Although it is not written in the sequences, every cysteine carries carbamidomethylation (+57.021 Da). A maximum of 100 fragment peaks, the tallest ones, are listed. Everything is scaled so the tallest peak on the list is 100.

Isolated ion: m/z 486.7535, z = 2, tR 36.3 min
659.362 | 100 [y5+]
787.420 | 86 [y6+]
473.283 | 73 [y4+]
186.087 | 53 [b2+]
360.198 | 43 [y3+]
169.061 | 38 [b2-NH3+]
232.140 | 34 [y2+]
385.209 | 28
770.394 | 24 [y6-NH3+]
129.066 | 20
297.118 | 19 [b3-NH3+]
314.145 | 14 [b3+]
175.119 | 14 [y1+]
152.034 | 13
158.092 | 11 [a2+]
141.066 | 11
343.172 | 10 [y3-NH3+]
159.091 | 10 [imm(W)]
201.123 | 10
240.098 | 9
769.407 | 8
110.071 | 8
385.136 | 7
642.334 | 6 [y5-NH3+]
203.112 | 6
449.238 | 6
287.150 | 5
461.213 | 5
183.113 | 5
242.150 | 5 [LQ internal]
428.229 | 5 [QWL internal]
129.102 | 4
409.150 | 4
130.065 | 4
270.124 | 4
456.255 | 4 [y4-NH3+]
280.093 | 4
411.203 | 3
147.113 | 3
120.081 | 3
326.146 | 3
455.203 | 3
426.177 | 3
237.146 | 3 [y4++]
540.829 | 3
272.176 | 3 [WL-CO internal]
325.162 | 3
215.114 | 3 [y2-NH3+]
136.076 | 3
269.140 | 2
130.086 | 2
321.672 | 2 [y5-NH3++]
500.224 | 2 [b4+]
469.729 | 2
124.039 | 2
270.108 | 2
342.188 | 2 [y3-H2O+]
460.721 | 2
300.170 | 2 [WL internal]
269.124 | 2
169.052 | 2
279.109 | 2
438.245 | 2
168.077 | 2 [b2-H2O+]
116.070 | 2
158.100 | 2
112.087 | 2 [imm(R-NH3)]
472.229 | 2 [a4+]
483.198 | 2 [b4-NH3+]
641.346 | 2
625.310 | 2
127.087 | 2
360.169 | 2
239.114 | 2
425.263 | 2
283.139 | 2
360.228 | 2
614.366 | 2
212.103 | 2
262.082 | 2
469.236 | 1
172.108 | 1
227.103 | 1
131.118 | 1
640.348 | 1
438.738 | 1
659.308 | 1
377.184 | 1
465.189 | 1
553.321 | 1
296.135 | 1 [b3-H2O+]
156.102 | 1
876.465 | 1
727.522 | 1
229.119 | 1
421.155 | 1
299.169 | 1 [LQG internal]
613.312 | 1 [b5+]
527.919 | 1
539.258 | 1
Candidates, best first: {"GQQWLQGR": "very high, 99%"}
Mods: none
Formula: C42H65N15O12
Theoretical neutral mass: 971.4937 Da
Share of listed intensity explained: 69%
Bonds covered: 6 of 7
Peptide ends: one end was not made by the enzyme
Stretches of unproven order: G1-Q2

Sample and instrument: Digestion of the proteins employed trypsin. Setup: Orbitrap Exploris 480, HCD.